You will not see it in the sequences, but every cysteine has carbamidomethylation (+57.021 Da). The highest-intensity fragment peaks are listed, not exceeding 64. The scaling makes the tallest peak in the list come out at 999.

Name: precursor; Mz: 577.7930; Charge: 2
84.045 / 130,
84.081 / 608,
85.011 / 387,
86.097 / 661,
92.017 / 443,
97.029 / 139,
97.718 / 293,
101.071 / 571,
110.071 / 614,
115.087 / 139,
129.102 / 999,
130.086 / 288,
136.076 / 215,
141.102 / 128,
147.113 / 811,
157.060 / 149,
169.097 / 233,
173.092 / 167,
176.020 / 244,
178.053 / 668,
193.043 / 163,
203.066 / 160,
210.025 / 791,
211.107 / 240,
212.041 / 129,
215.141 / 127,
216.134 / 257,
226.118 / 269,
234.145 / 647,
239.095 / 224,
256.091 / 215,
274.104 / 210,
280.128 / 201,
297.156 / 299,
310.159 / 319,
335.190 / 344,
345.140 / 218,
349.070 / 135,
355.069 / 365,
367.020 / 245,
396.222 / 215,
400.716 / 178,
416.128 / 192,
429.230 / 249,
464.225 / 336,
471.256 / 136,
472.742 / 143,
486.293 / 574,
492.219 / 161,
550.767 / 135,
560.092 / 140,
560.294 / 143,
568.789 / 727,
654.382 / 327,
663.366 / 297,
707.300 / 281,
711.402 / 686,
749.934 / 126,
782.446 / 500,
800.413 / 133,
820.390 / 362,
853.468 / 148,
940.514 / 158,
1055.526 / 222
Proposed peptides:
  LN(-17.03)SGHTNLTSK (0.75)
Peak identities:
y1-H2O: 129.102
y1: 147.113
prec-H2O^2: 568.789
imm L/I: 86.097
y2: 234.145
imm H: 110.071
imm K-NH3: 84.081
b8: 820.390
y3: 335.190
y9-NH3^2: 464.225
y6: 663.366
y1-NH3: 130.086
b7: 707.300
y2-H2O: 216.134
y8^2: 429.230
b2: 211.107
b3-H2O: 280.128
y7^2: 400.716
b5: 492.219
y9^2: 472.742
y7: 800.413

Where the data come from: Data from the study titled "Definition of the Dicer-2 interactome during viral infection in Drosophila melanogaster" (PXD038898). The analysed material came from Drosophila melanogaster. The study maps in vivo protein partners of Dicer-2 in adult fruit flies by anti-GFP immunoprecipitation and mass spectrometry. Dicer-2 null flies complemented with wild-type, helicase-mutant or RNase III-mutant GFP::Dicer-2 were compared with control lines (wild-type and GFP-expressing) after mock (TRIS) or Drosophila C virus injection, in triplicate. Recorded for this sample: material: whole adult flies; extract: anti-GFP immunoprecipitate. The protein sample was treated with trypsin for digestion. MS instrument: Q Exactive.